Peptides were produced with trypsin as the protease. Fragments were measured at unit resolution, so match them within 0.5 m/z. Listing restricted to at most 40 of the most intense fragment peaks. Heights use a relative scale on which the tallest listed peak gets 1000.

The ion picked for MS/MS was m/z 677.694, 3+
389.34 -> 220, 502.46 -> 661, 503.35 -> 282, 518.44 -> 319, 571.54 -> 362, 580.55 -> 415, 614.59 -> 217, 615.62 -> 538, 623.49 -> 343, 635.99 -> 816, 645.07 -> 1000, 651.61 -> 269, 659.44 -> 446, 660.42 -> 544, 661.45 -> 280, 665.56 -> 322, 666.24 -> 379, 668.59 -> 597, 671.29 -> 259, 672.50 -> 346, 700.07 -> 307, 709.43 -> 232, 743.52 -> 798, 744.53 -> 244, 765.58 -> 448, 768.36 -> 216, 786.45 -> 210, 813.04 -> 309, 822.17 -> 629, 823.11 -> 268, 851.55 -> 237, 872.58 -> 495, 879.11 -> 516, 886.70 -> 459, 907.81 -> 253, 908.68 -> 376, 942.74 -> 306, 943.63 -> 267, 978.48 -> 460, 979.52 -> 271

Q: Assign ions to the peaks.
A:
389.34  y3
502.46  y4
672.50  y6
743.52  y7
872.58  y8
518.44  y9^2
623.49  y11^2
786.45  b6
580.55  b9^2
645.07  b10^2
765.58  b13^2
822.17  b14^2
886.70  b15^2
614.59  y11-18^2
768.36  b6-18
503.35  y4+i
744.53  y7+i

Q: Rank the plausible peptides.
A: EMFQHLPLYEAGLLELK - very strong, 99%

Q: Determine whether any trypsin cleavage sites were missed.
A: None present.

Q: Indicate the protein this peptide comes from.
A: Protein FAM73B (A0A8W8KT91), residues 247 to 263.

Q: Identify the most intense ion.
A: m/z 645.07 represents b10^2, namely the first 10 residues (EMFQHLPLYE), charge 2+.

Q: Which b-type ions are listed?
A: b6, b9, b10, b13, b14 and b15.